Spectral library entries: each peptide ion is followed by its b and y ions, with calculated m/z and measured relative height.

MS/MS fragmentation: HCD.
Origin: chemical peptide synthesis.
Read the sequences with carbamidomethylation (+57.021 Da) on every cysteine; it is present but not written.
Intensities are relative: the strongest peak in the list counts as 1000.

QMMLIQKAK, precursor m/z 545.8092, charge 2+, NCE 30
• mz:147.113 int:388 = y1
• mz:218.150 int:313 = y2
• mz:260.106 int:287 = b2
• mz:346.245 int:342 = y3
• mz:350.739 int:113 = y6²⁺
• mz:391.147 int:188 = b3
• mz:416.260 int:177 = y7²⁺
• mz:437.238 int:23 = b7²⁺
• mz:472.756 int:75 = b8²⁺
• mz:474.303 int:626 = y4
• mz:481.780 int:107 = y8²⁺
• mz:504.231 int:71 = b4
• mz:587.388 int:907 = y5
• mz:700.472 int:663 = y6
• mz:831.512 int:1000 = y7
• mz:944.506 int:35 = b8
• mz:962.553 int:117 = y8

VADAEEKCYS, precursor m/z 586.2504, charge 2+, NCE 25
• mz:171.113 int:753 = b2
• mz:269.113 int:182 = y2
• mz:286.140 int:418 = b3
• mz:357.177 int:131 = b4
• mz:429.144 int:60 = y3
• mz:443.684 int:22 = y7²⁺
• mz:452.197 int:119 = b8²⁺
• mz:486.219 int:84 = b5
• mz:501.198 int:35 = y8²⁺
• mz:533.729 int:51 = b9²⁺
• mz:536.716 int:35 = y9²⁺
• mz:557.239 int:177 = y4
• mz:615.262 int:53 = b6
• mz:686.281 int:277 = y5
• mz:743.357 int:80 = b7
• mz:815.324 int:362 = y6
• mz:886.361 int:340 = y7
• mz:903.388 int:501 = b8
• mz:1001.388 int:1000 = y8
• mz:1066.451 int:107 = b9
• mz:1072.425 int:388 = y9

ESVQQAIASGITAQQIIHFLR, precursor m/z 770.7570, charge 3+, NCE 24
• mz:175.119 int:31 = y1
• mz:217.082 int:76 = b2
• mz:288.203 int:22 = y2
• mz:316.150 int:44 = b3
• mz:435.271 int:35 = y3
• mz:444.209 int:88 = b4
• mz:527.811 int:6 = y8²⁺
• mz:563.330 int:16 = y9²⁺
• mz:572.267 int:64 = b5
• mz:572.330 int:79 = y4
• mz:613.854 int:46 = y10²⁺
• mz:643.305 int:90 = b6
• mz:670.396 int:24 = y11²⁺
• mz:685.414 int:41 = y5
• mz:698.907 int:152 = y12²⁺
• mz:742.423 int:306 = y13²⁺
• mz:756.389 int:47 = b7
• mz:777.941 int:1000 = y14²⁺
• mz:798.498 int:22 = y6
• mz:827.426 int:22 = b8
• mz:834.483 int:820 = y15²⁺
• mz:870.002 int:936 = y16²⁺
• mz:914.458 int:9 = b9
• mz:934.031 int:703 = y17²⁺
• mz:998.060 int:325 = y18²⁺
• mz:1047.595 int:46 = y19²⁺
• mz:1054.616 int:37 = y8
• mz:1125.653 int:25 = y9
• mz:1226.700 int:38 = y10
• mz:1396.806 int:10 = y12
• mz:1554.875 int:11 = y14